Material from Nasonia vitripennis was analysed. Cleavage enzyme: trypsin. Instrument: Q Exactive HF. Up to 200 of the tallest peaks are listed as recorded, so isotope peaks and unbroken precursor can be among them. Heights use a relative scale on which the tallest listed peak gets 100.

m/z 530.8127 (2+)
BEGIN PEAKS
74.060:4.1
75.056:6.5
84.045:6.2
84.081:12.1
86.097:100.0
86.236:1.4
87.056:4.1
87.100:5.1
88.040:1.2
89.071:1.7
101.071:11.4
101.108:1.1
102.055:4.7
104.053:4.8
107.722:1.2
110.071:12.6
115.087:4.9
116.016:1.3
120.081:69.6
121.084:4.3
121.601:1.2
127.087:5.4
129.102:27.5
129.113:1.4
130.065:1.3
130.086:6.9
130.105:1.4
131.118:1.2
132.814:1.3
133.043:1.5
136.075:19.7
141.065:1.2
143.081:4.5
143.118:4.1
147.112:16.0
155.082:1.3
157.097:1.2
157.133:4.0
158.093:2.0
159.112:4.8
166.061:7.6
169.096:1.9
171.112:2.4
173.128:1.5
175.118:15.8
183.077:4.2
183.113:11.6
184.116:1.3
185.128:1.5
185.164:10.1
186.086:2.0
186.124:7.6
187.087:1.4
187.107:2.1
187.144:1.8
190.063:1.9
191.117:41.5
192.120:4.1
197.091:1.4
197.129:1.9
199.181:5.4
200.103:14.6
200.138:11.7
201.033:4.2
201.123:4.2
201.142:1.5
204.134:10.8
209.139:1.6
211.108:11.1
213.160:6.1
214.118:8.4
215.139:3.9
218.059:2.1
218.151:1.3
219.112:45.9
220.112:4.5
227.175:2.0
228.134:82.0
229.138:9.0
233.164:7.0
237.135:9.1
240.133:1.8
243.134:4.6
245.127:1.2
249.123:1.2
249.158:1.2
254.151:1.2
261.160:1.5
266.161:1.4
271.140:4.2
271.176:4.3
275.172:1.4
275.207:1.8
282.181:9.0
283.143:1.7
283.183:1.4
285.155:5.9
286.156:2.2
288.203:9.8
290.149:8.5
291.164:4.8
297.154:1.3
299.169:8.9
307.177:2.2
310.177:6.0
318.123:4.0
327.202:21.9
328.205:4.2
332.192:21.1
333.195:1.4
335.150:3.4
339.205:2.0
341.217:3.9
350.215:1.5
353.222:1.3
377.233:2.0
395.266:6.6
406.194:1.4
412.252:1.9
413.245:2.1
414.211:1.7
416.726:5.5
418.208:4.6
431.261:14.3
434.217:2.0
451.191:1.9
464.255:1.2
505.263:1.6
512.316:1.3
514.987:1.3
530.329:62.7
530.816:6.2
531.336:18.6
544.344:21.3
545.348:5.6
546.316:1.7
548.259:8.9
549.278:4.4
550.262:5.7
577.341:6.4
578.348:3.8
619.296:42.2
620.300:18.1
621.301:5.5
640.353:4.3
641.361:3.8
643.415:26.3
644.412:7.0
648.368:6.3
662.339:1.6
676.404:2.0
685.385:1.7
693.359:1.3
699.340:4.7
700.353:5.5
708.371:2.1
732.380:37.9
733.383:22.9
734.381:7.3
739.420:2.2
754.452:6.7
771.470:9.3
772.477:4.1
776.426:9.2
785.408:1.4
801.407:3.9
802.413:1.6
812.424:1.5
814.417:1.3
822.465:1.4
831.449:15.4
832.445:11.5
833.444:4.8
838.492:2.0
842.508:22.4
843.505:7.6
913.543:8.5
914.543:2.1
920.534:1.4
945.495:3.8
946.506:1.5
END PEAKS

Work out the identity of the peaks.
84.045 Imm-Q-NH3 | 84.081 Imm-K-NH3 | 86.097 Imm-L/I | 87.100 Imm-L/I M+1 | 101.071 Imm-Q | 101.108 Imm-K | 120.081 Imm-F | 121.084 Imm-F M+1 | 129.102 y1-H2O | 130.086 y1-NH3 | 147.112 y1 | 186.086 internal GAG | 186.124 y2-H2O | 187.107 y2-NH3 | 191.117 a2 | 192.120 a2 M+1 | 204.134 y2 | 219.112 b2 | 228.134 internal VGA | 229.138 internal VGA M+1 | 271.140 internal AAQ | 275.172 y3 | 290.149 b3 | 299.169 internal AQV | 332.192 y4 | 333.195 y4 M+1 | 341.217 internal QVL | 412.252 internal AQVL | 413.245 y9-NH3^2 | 418.208 b4 | 431.261 y5 | 544.344 y6 | 545.348 y6 M+1 | 643.415 y7 | 644.412 y7 M+1 | 754.452 y8-NH3 | 771.470 y8 | 772.477 y8 M+1 | 842.508 y9 | 843.505 y9 M+1 | 913.543 y10 | 914.543 y10 M+1

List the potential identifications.
1. FAAQVLVGAGK (0.99)
Likely also present: VNAVNPGVVVTNLHR (3+, m/z 530.30): 175.118 y1 | 214.118 b2 | 285.155 b3 | 640.353 y5 | 739.420 y6 | 838.492 y7